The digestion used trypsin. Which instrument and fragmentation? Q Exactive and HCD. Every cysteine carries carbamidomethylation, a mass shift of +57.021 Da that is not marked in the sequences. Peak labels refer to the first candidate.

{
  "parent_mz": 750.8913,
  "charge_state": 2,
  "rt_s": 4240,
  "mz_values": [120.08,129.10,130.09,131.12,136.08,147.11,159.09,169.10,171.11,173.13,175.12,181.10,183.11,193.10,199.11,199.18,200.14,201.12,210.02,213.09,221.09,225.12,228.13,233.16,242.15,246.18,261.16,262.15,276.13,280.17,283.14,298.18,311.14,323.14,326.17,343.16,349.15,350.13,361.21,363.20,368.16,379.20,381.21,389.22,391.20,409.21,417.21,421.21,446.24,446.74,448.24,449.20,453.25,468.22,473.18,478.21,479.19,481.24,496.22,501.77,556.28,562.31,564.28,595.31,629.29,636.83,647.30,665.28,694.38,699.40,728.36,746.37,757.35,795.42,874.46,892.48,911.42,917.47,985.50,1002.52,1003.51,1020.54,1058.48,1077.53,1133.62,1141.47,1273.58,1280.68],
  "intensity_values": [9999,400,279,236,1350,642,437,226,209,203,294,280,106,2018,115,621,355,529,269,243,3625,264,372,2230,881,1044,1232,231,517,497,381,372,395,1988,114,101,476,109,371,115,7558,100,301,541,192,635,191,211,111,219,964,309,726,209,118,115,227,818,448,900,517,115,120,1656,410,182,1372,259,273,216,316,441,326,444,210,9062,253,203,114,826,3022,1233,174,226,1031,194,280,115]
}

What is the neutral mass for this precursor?
1499.768 Da, where the mass equals 2 times (m/z − 1.00728).

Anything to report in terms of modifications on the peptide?
Modifications to report: none.

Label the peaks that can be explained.
y1 (147.11), y2 (246.18), y3 (361.21), y4 (448.24), y5 (595.31), y6 (694.38), y7 (795.42), y8 (892.48), y8^2 (446.74), y9 (1020.54), y10 (1133.62), y11 (1280.68), b2 (221.09), b3 (368.16), b4 (481.24), y1-18 (129.10), y1-17 (130.09), y8-18 (874.46), y9-18 (1002.52), y9-17 (1003.51), y9-18^2 (501.77), a2 (193.10), a4 (453.25), int PT-28 (171.11), int TV-28 (173.13), int PT-18 (181.10), int TV-18 (183.11), int PT (199.11), int TV (201.12), int FI-28 (233.16), int IQ (242.15), int FI (261.16), int PTV-18 (280.17), int YF-28 (283.14), int PTV (298.18), int YF (311.14), int FSD (350.13), int FIQ (389.22), int VFSD (449.20), int PTVFSD (647.30), F immonium (120.08), Y immonium (136.08)

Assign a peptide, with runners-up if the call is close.
GYFIQPTVFSDVK
Posterior probability: 99%
Alternatives: none in contention

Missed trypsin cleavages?
No site was missed.